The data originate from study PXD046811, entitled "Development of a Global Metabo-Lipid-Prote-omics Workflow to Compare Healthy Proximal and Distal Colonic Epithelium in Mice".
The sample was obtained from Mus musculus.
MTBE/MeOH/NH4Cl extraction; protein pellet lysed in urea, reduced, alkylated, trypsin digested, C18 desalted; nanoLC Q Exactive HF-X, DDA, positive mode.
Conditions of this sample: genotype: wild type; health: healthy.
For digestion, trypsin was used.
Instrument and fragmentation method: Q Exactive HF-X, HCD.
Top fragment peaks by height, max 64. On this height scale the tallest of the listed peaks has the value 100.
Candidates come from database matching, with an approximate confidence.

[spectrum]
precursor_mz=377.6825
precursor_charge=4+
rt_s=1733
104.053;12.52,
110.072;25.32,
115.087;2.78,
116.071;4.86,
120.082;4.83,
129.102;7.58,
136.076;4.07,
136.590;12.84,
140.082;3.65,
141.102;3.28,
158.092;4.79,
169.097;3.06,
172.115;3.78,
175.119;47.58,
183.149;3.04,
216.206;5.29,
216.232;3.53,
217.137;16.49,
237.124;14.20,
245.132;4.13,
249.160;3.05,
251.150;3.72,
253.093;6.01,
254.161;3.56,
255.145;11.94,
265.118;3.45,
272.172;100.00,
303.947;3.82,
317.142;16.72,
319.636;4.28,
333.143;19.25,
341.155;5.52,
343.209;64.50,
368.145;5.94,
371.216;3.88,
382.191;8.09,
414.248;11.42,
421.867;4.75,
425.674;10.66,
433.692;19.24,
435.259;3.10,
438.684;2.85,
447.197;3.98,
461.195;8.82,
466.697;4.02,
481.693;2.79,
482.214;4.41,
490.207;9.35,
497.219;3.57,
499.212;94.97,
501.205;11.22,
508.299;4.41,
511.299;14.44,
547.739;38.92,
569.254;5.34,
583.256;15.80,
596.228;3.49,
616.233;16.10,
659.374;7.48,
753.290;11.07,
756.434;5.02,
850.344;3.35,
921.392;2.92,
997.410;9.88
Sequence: MLHDNRDDPAAPR
Conf.: 99%
Also possible: none
PTMs: none
Chemical formula: C61H98N22O21S
Monoisotopic mass: 1506.6998 Da
Backbone bonds with an ion: 8 of 12
Organism: Mus musculus
Observed mass: 1506.701 Da
Residues whose order the peaks leave open: M1-L2, N5-D8
Assignments:
m/z 175.119: y1
m/z 272.172: y2
m/z 136.590: y2++
m/z 343.209: y3
m/z 414.248: y4
m/z 511.299: y5
m/z 421.867: y11+++
m/z 245.132: b2
m/z 382.191: b3
m/z 497.219: b4
m/z 997.410: b8
m/z 499.212: b8++
m/z 333.143: b8+++
m/z 547.739: b9++
m/z 583.256: b10++
m/z 158.092: y1-NH3
m/z 254.161: y2-H2O
m/z 255.145: y2-NH3
m/z 490.207: b8-H2O++
m/z 217.137: a2
m/z 141.102: int(PA-CO)
m/z 169.097: int(PA)
m/z 251.150: int(LH)
m/z 253.093: int(HD)
m/z 501.205: int(DNRD)
m/z 104.053: immonium M
m/z 110.072: immonium H